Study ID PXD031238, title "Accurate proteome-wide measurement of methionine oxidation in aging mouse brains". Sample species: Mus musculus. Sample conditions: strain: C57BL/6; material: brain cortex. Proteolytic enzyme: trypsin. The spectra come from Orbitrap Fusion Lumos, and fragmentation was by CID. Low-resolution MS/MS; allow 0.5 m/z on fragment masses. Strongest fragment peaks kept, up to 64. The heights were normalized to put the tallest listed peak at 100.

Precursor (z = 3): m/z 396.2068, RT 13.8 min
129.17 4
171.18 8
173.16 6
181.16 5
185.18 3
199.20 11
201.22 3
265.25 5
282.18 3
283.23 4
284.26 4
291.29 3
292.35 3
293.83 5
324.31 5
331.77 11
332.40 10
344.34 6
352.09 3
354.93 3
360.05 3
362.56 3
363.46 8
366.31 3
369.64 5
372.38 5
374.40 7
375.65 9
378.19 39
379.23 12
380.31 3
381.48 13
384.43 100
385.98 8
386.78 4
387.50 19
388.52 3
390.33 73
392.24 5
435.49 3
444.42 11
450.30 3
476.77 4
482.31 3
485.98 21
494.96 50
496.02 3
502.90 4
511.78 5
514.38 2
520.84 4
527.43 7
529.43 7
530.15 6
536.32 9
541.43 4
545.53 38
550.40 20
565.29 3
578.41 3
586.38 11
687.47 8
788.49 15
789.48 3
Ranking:
  PTTVTTGHTGSK, probability 0.99
Elemental formula: C49H83N15O19
Calculated mass: 1185.5990 Da
Share of listed intensity explained: 45%
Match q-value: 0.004
Source protein: Calcium/calmodulin-dependent protein kinase type 1D (Camk1d, Q8BW96)
Position in protein: 374-385
Fragment annotation:
129.17 4 y1-H2O
171.18 8 a2
173.16 6 ?
181.16 5 b2-H2O
185.18 3 ?
199.20 11 b2
201.22 3 ?
265.25 5 ?
282.18 3 b3-H2O
283.23 4 ?
284.26 4 ?
291.29 3 y3
292.35 3 ?
293.83 5 y6++
324.31 5 ?
331.77 11 ?
332.40 10 ?
344.34 6 y7++
352.09 3 ?
354.93 3 ?
360.05 3 ?
362.56 3 ?
363.46 8 ?
366.31 3 ?
369.64 5 ?
372.38 5 ?
374.40 7 ?
375.65 9 ?
378.19 39 ?
379.23 12 ?
380.31 3 ?
381.48 13 ?
384.43 100 ?
385.98 8 ?
386.78 4 ?
387.50 19 ?
388.52 3 ?
390.33 73 p-H2O+++
392.24 5 y4
435.49 3 ?
444.42 11 y9++
450.30 3 ?
476.77 4 ?
482.31 3 b5-H2O
485.98 21 y10-H2O++
494.96 50 y10++
496.02 3 ?
502.90 4 ?
511.78 5 ?
514.38 2 ?
520.84 4 b11++
527.43 7 ?
529.43 7 y5
530.15 6 ?
536.32 9 y11-H2O++
541.43 4 ?
545.53 38 y11++
550.40 20 ?
565.29 3 ?
578.41 3 ?
586.38 11 y6
687.47 8 y7
788.49 15 y8
789.48 3 y8 isotope